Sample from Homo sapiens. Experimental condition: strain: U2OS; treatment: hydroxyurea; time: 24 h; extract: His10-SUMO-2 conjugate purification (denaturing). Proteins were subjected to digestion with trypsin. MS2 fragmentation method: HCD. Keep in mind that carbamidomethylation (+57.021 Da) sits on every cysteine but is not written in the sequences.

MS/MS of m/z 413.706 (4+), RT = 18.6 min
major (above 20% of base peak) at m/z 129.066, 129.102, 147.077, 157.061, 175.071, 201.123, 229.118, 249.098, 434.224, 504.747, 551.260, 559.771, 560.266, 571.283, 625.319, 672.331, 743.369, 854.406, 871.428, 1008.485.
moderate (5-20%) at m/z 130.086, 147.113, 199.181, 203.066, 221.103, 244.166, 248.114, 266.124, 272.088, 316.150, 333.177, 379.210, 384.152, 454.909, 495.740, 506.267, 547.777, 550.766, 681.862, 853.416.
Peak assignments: y1-H2O (129.102) | y1-NH3 (130.086) | a2 (147.077) | y1 (147.113) | b2-H2O (157.061) | b2 (175.071) | internal DL-CO (201.123) | internal SD (203.066) | internal DL (229.118) | internal QH (266.124) | b3-H2O (272.088) | y3-NH3 (316.150) | y3 (333.177) | internal IQH (379.210) | y4 (434.224) | y12(3+) (454.909) | y9-H2O(2+) (495.740) | y9(2+) (504.747) | y10-H2O(2+) (559.771) | y10-NH3(2+) (560.266) | y5 (571.283) | y11(2+) (625.319) | y6 (672.331) | y12(2+) (681.862) | y7 (743.369) | y8-H2O (853.416) | y8-NH3 (854.406) | y8 (871.428) | y9 (1008.485)
Rank 1: SSDLIQHQATHTGEK
Estimated probability: 0.99
Chemical formula: C68H110N22O26 | Monoisotopic mass: 1650.7962 Da | Bonds covered: 11 of 14 | Species: Homo sapiens | Measured neutral mass: 1650.795 Da